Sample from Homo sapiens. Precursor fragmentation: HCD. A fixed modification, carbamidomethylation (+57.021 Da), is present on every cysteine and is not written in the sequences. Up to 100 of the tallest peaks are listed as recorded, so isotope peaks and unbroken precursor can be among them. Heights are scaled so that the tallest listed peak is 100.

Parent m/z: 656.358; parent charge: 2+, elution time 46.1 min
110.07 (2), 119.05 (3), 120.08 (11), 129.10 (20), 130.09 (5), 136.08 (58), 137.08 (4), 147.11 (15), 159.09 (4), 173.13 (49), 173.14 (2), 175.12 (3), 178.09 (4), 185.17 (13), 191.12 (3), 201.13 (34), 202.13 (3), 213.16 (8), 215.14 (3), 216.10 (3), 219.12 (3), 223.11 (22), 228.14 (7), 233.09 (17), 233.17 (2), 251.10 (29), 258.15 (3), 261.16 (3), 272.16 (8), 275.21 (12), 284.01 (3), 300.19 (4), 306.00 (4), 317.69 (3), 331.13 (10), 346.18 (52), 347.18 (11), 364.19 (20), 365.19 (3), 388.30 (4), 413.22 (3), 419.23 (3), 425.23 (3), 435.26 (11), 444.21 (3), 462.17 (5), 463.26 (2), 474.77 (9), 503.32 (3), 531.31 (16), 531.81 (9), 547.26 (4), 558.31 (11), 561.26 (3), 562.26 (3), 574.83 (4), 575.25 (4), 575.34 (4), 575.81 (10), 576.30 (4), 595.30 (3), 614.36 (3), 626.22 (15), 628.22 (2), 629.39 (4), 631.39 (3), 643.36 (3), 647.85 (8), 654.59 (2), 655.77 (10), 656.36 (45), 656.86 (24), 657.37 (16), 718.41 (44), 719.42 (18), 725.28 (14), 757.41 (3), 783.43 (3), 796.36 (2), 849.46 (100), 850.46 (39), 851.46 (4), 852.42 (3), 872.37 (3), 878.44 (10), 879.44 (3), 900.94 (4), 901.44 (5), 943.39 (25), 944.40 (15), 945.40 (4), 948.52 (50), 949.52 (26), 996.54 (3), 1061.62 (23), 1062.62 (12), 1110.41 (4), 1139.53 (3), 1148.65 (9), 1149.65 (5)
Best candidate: YSLVMSQDIKK 0.99
PTMs: none; Formula: C58H98N14O18S; Intensity explained: 77%; Protein: ATP-binding cassette sub-family B member 5 (ABCB5, Q2M3G0); Protein positions: 617-627; Organism: Homo sapiens
Ion assignments: y1-H2O 129.10, y1-NH3 130.09, immonium Y 136.08, immonium Y isotope 137.08, y1 147.11, internal-SL-CO 173.13, internal-LV-CO 185.17, internal-SL 201.13, internal-SL isotope 202.13, internal-LV 213.16, internal-SQ 216.10, a2 223.11, b2-H2O 233.09, b2 251.10, y2 275.21, internal-SLV 300.19, internal-SQD 331.13, b3-H2O 346.18, b3-H2O isotope 347.18, b3 364.19, b3 isotope 365.19, y3 388.30, y7²⁺ 425.23, a4 435.26, internal-SQDI 444.21, internal-MSQD 462.17, b4 463.26, y8²⁺ 474.77, y4 503.32, y9²⁺ 531.31, y9²⁺ isotope 531.81, y10²⁺ 574.83, b5-H2O 576.30, y5-NH3 614.36, y5 631.39, prec-NH3²⁺ 647.85, prec²⁺ 656.36, prec²⁺ isotope 656.86, prec²⁺ 2nd isotope 657.37, y6 718.41, y6 isotope 719.42, y7 849.46, y7 isotope 850.46, y7 2nd isotope 851.46, y8 948.52, y8 isotope 949.52, y9 1061.62, y9 isotope 1062.62, y10 1148.65, y10 isotope 1149.65